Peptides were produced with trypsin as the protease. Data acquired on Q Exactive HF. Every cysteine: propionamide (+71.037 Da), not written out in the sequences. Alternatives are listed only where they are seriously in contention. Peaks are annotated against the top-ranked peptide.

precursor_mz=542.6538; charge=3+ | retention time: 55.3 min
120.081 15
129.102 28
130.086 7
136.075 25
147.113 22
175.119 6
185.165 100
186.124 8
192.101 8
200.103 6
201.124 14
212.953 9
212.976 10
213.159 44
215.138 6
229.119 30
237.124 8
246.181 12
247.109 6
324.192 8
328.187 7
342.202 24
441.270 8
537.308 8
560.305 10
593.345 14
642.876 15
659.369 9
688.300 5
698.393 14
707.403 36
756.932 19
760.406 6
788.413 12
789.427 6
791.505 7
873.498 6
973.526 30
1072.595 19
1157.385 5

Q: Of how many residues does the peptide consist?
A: Peptide length = 15 residues.

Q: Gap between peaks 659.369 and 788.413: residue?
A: The peaks are 129.044 apart, matching glutamate (E) with residue mass 129.043.

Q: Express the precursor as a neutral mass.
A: In daltons, 1624.940, from (m/z − 1.00728) × 3.

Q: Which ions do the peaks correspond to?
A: 185.165 is a2 | 213.159 is b2 | 707.403 is y13++ | 973.526 is y9 | 229.119 is internal-VE | 129.102 is y1-H2O | 342.202 is b3 | 147.113 is y1 | 1072.595 is y10 | 756.932 is y14++ | 642.876 is y12++ | 593.345 is y11++ | 698.393 is y13-H2O++ | 201.124 is internal-VE-CO | 788.413 is y7 | 246.181 is y2 | 560.305 is y5 | 659.369 is y6 | 186.124 is internal-GK | 441.270 is b4 | 324.192 is b3-H2O | 328.187 is internal-VEV | 130.086 is y1-NH3

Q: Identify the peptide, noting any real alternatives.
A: IVEVLVGKEVADQVK (prob. 0.99)

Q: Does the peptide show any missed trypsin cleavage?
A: Missed cleavage count: 1; located after K8.